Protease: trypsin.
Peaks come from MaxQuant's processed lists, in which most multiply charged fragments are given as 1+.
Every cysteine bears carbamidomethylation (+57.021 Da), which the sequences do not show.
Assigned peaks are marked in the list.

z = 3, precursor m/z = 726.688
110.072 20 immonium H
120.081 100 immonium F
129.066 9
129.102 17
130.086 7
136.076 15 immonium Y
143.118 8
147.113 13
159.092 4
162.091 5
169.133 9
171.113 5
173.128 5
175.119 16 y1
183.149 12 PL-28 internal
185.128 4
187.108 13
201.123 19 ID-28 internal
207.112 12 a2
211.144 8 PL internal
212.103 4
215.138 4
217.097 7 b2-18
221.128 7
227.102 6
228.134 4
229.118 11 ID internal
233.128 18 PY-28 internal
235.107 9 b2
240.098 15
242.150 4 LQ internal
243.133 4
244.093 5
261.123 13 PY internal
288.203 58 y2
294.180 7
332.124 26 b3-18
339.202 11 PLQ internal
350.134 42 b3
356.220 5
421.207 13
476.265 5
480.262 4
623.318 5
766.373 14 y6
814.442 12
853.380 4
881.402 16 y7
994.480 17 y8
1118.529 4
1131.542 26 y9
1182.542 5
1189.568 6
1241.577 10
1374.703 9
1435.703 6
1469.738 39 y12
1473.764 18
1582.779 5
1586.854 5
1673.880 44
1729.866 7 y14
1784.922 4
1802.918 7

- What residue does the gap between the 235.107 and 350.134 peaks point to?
  Gap of 115.027 observed, consistent with residue mass 115.027 for aspartate (D).

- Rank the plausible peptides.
  FSDVPYPLQHIDSFEDIR (confident, 99%)